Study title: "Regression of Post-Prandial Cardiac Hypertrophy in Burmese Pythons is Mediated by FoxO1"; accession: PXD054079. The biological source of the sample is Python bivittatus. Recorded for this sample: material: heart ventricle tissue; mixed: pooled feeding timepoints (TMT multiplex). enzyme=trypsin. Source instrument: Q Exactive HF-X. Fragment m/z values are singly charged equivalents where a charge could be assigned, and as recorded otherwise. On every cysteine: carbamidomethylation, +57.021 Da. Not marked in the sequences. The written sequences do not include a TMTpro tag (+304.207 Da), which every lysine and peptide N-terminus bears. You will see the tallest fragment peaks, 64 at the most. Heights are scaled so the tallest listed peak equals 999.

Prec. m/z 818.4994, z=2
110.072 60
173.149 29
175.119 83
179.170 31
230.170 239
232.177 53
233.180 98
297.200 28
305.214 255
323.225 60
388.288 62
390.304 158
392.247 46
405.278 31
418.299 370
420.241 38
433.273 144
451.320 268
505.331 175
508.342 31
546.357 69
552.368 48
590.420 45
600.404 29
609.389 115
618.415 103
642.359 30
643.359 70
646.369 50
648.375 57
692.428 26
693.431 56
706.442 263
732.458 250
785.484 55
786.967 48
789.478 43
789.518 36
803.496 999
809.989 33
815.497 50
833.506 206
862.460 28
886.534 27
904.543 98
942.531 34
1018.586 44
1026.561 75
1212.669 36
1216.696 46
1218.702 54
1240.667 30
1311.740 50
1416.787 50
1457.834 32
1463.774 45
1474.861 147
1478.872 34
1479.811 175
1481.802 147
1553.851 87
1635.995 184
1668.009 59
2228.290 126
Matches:
  ISLNTPPGTK - 99%
Molecular formula: C61[13C]14H128N14[15N]4O21; Calculated monoisotopic mass: 1634.9853 Da; Mass error: -0.6 ppm; Explained intensity: 58%; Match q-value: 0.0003; Stretches of unproven order: none
Explained peaks:
110.072 60 unknown
173.149 29 unknown
175.119 83 unknown
179.170 31 unknown
230.170 239 unknown
232.177 53 unknown
233.180 98 unknown
297.200 28 unknown
305.214 255 cleaved tag
323.225 60 unknown
388.288 62 unknown
390.304 158 a1
392.247 46 unknown
405.278 31 unknown
418.299 370 b1
420.241 38 unknown
433.273 144 unknown
451.320 268 y1
505.331 175 b2
508.342 31 unknown
546.357 69 unknown
552.368 48 y2
590.420 45 a3
600.404 29 b3-H2O
609.389 115 y3
618.415 103 b3
642.359 30 unknown
643.359 70 unknown
646.369 50 unknown
648.375 57 unknown
692.428 26 unknown
693.431 56 unknown
706.442 263 y4
732.458 250 b4
785.484 55 y5-H2O
786.967 48 unknown
789.478 43 unknown
789.518 36 unknown
803.496 999 y5
809.989 33 p-NH3^2
815.497 50 b5-H2O
833.506 206 b5
862.460 28 unknown
886.534 27 y6-H2O
904.543 98 y6
942.531 34 unknown
1018.586 44 y7
1026.561 75 unknown
1212.669 36 unknown
1216.696 46 unknown
1218.702 54 y9
1240.667 30 unknown
1311.740 50 unknown
1416.787 50 unknown
1457.834 32 unknown
1463.774 45 unknown
1474.861 147 unknown
1478.872 34 unknown
1479.811 175 unknown
1481.802 147 unknown
1553.851 87 unknown
1635.995 184 p
1668.009 59 unknown
2228.290 126 unknown